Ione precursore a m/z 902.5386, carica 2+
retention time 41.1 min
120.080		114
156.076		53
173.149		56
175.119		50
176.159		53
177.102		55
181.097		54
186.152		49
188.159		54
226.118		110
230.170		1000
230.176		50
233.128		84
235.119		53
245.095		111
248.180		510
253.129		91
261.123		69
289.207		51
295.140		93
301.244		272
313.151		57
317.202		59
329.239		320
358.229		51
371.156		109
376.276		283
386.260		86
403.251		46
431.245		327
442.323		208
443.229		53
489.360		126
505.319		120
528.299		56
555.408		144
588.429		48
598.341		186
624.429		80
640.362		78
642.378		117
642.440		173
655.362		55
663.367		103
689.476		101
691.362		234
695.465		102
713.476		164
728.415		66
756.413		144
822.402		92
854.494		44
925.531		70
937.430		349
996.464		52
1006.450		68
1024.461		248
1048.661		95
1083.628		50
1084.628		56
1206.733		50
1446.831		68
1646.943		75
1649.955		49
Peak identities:
| m/z | ion |
|---|---|
| 376.276 | y1 |
| 489.360 | y2 |
| 588.429 | y3 |
| 689.476 | y4 |
| 1048.661 | y7 |
| 1206.733 | y9 |
| 329.239 | b1 |
| 386.260 | b2 |
| 598.341 | b4 |
| 655.362 | b5 |
| 756.413 | b6 |
| 301.244 | a1 |
| 728.415 | a6 |
| 371.156 | internal PDGT |
| 230.170 | tag ion |
Candidate sequences:
- [+229.1629]-VGPDGTPYVTVLK[+229.1629] [0.99]
Elemental formula: C78[13C]8H140N16[15N]2O23
Theoretical neutral mass: 1803.0548 Da
Precursor mass error: +4.4 ppm
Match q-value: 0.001
From protein: Fibroblast growth factor receptor (Fgfr3, A0A0G2K210)
Taxon: Rattus norvegicus
Precursor neutral mass: 1803.063 Da
Stretches of unproven order: P3-D4, P7-V9

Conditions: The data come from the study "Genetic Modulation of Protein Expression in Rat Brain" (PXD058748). Sample from Rattus norvegicus. Experimental condition: material: whole brain. Cleaved with trypsin. Mass spectrometer Orbitrap Fusion, fragmentation HCD.